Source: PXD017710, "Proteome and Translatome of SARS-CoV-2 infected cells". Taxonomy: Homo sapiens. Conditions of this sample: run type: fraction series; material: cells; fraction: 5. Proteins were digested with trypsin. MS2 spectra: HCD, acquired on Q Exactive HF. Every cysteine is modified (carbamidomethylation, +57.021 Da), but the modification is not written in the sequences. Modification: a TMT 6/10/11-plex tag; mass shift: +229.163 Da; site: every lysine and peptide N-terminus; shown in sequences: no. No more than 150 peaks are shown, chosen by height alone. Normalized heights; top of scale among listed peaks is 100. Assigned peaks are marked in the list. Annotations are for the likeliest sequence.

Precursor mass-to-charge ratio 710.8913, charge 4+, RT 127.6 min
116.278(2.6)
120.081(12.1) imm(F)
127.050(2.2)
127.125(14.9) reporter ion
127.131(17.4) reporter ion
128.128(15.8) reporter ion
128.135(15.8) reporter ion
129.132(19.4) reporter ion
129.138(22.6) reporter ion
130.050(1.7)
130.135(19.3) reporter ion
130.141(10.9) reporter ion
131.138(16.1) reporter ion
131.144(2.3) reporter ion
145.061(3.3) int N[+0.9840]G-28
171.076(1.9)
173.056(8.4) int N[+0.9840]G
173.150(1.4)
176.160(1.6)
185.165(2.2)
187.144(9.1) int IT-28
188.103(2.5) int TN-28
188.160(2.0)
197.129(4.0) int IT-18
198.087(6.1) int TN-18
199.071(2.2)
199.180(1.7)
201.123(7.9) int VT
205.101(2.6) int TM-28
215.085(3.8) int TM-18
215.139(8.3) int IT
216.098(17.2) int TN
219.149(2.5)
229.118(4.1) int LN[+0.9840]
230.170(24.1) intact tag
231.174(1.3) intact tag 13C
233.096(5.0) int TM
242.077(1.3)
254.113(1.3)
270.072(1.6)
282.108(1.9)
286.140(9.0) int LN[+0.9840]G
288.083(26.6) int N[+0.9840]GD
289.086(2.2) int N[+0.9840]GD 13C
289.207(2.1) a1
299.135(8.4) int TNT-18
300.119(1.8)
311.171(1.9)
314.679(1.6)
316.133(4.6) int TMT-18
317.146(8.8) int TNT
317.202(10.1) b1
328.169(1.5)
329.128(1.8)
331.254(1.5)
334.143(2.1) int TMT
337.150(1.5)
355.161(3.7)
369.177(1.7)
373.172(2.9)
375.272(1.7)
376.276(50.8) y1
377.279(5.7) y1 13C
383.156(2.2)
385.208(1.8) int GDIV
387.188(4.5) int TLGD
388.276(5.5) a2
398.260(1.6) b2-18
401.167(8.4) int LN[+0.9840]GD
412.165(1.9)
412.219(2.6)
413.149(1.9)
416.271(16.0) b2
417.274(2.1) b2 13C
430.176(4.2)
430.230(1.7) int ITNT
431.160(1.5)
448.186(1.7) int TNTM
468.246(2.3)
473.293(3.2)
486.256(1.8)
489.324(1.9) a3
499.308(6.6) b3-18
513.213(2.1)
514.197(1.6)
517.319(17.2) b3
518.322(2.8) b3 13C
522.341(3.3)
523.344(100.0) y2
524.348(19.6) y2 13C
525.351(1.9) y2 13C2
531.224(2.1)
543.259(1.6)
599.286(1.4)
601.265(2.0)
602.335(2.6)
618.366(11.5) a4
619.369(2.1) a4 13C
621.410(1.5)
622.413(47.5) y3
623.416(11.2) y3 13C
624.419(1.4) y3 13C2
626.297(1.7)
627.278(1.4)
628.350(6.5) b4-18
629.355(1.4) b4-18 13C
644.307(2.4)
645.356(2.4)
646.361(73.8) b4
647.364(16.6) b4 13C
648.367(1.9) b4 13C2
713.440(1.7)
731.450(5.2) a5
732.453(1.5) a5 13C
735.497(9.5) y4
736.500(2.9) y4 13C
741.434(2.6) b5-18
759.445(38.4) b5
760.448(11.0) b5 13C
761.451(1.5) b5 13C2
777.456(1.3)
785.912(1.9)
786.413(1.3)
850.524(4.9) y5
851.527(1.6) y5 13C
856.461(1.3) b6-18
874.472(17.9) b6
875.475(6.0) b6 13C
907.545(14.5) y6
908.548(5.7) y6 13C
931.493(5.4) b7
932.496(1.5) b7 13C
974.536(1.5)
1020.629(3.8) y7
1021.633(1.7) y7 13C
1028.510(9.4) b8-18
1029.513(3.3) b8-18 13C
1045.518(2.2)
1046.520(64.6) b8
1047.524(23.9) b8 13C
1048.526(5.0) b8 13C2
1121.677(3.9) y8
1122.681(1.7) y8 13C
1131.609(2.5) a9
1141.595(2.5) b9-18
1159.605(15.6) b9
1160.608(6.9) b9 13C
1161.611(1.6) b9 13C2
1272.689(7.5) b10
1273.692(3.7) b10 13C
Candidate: SVTELN[+0.9840]GDIITNTMTLGDIVFK (confidence 0.99)
Matched intensity: 91%
Bonds covered: 18 of 21
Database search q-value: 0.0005
Observed mass: 2839.536 Da